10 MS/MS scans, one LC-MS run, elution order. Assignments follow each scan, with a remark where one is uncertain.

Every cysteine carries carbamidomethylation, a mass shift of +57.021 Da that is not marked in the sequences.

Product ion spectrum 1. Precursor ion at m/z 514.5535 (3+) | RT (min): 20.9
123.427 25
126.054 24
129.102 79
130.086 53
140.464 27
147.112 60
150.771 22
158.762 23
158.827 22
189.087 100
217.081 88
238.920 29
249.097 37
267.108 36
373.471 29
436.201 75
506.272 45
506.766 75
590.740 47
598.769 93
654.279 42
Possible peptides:
* SEEHNDKEHSSDK [probable]
Elemental formula: C60H92N20O28
Calculated monoisotopic mass: 1540.6390 Da
Fragment assignments: y1-H2O (129.102); y1-NH3 (130.086); y1 (147.112); a2 (189.087); b2 (217.081); int EH-H2O (249.097); int EH (267.108); y4 (436.201); y10^2 (598.769); y11-H2O^2 (654.279)

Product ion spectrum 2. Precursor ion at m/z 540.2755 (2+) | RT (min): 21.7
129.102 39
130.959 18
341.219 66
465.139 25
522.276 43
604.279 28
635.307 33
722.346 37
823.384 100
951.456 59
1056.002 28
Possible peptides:
* KQTSGTSNTR [probable]
Elemental formula: C41H74N16O18
Calculated monoisotopic mass: 1078.5367 Da
Fragment assignments: y6 (635.307); y7 (722.346); y8 (823.384); y9 (951.456)

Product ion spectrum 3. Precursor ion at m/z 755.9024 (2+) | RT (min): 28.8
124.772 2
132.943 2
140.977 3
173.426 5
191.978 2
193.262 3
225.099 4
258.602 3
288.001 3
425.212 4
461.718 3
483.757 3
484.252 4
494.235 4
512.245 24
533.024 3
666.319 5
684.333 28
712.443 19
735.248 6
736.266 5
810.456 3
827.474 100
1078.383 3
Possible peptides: no reliable match

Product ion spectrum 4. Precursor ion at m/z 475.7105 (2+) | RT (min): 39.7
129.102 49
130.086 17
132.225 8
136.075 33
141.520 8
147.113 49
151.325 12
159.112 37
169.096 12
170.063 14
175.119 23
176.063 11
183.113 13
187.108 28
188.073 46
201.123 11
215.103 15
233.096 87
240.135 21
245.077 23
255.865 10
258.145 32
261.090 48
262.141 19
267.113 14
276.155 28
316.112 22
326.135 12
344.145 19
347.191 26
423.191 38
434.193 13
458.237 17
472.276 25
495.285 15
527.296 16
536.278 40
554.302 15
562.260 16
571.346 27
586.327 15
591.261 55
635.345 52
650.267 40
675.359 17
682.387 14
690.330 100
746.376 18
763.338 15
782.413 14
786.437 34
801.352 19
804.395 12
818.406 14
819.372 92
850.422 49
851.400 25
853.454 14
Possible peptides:
* MEVDEAEK [confident]
Elemental formula: C38H63N9O17S
Calculated monoisotopic mass: 949.4063 Da
Fragment assignments: y1-H2O (129.102); y1-NH3 (130.086); y1 (147.113); a2 (233.096); y2-H2O (258.145); b2 (261.090); y2 (276.155); int DEA (316.112); int EVD-H2O (326.135); int EVD (344.145); y3 (347.191); y5 (591.261); y6 (690.330); y7 (819.372)

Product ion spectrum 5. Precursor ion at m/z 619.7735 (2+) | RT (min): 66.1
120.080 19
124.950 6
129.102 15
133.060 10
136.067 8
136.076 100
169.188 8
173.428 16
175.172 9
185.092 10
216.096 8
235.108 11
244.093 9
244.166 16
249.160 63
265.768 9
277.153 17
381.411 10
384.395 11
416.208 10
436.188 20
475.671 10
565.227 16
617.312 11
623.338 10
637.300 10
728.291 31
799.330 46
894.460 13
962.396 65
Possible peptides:
* YLYAYECEK [confident]
Elemental formula: C57H79N11O18S
Calculated monoisotopic mass: 1237.5325 Da
Fragment assignments: y1-H2O (129.102); immonium Y (136.076); int YA (235.108); a2 (249.160); b2 (277.153); y3 (436.188); y4 (565.227); y5 (728.291); y6 (799.330); y7 (962.396)

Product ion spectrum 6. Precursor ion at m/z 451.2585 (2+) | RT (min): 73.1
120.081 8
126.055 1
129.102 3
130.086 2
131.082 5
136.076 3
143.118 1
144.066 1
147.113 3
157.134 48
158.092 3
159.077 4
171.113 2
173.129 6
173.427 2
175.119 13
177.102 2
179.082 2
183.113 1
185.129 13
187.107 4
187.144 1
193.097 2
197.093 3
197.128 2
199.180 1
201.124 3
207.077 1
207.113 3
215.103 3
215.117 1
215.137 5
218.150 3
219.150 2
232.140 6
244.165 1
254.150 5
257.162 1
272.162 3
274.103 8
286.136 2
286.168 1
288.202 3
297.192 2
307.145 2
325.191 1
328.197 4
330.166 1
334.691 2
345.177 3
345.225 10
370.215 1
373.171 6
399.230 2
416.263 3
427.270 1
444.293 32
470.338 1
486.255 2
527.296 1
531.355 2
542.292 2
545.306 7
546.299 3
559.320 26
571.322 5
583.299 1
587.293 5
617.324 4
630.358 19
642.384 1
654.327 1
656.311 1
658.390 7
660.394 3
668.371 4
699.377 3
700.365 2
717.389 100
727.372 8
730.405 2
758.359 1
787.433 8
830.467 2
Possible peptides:
* IASDVQIR [confident]
Elemental formula: C38H68N12O13
Calculated monoisotopic mass: 900.5029 Da
Fragment assignments: int AS-CO (131.082); a2 (157.134); y1-NH3 (158.092); int AS (159.077); y1 (175.119); b2 (185.129); int DV-CO (187.107); int DV (215.103); a3 (244.165); b3-H2O (254.150); b3 (272.162); int ASD (274.103); y2 (288.202); int ASDV (373.171); y3 (416.263); b5 (486.255); y5 (630.358); y6-H2O (699.377); y6-NH3 (700.365); y6 (717.389)

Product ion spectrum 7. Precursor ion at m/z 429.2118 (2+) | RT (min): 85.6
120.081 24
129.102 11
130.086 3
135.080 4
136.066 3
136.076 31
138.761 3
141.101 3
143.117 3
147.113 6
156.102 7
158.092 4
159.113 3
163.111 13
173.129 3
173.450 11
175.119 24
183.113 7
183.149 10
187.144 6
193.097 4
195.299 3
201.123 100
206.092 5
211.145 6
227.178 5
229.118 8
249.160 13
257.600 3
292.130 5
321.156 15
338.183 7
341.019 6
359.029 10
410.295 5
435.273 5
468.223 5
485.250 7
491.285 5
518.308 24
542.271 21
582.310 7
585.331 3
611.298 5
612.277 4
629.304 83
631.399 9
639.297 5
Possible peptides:
* DLSGFYR [confident]
Elemental formula: C39H56N10O12
Calculated monoisotopic mass: 856.4079 Da
Fragment assignments: immonium F (120.081); immonium Y (136.076); y1-NH3 (158.092); y1 (175.119); a2 (201.123); b2 (229.118); int SGF (292.130); y2-NH3 (321.156); y2 (338.183); y3-NH3 (468.223); y3 (485.250); y4 (542.271); y5-H2O (611.298); y5-NH3 (612.277); y5 (629.304)

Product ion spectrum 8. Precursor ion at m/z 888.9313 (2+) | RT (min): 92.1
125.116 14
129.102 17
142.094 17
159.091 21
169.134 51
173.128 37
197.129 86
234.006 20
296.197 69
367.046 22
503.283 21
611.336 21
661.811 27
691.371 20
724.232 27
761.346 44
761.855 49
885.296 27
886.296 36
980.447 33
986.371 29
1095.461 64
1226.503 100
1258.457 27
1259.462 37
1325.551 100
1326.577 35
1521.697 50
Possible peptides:
* GVVPVVMDCESTVQEK [probable]
Elemental formula: C74H125N19O27S2
Calculated monoisotopic mass: 1775.8434 Da
Fragment assignments: a2 (129.102); int VP-CO (169.134); int VP (197.129); int VVP (296.197); y4 (503.283); y6 (691.371); y13^2 (761.346); y8 (980.447); y9 (1095.461); y10 (1226.503); y11 (1325.551); y13 (1521.697)

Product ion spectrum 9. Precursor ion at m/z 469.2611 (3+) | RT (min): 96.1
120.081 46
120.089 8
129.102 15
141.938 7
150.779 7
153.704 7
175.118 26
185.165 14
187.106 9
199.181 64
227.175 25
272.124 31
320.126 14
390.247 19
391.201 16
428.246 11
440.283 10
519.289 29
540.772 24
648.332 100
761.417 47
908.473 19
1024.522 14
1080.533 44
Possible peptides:
* LLVGDFIEESKR [confident]
Elemental formula: C63H104N16O20
Calculated monoisotopic mass: 1404.7613 Da
Fragment assignments: immonium F (120.081); y1 (175.118); a2 (199.181); b2 (227.175); int VGD (272.124); int GDF (320.126); y3 (390.247); y4 (519.289); y9^2 (540.772); y5 (648.332); y6 (761.417); y9 (1080.533)

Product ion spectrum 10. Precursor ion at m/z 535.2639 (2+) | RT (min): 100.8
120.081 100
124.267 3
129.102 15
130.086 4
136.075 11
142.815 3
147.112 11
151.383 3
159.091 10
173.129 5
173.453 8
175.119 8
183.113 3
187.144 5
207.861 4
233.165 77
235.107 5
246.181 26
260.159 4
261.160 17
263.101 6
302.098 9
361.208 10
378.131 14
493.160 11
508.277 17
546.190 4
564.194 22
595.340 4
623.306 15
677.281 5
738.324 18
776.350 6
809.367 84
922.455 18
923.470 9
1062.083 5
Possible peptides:
* FLADDFDVK [confident]
Elemental formula: C50H72N10O16
Calculated monoisotopic mass: 1068.5128 Da
Fragment assignments: immonium F (120.081); y1-H2O (129.102); y1-NH3 (130.086); y1 (147.112); a2 (233.165); int DF-CO (235.107); y2 (246.181); b2 (261.160); int DF (263.101); int ADD (302.098); y3 (361.208); int DDF (378.131); int DDFD (493.160); y4 (508.277); y5 (623.306); y6 (738.324); y7 (809.367); y8 (922.455)

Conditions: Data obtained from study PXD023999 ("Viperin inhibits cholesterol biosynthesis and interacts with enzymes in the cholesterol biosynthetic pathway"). The sample originates from Homo sapiens. Sample conditions: strain: HEK293T; material: cells; genotype: 3x-FLAG empty vector; treatment: anti-FLAG pull-down; extract: anti-FLAG immunoprecipitation. Proteins were subjected to digestion with trypsin. Instrument: Orbitrap Fusion, HCD.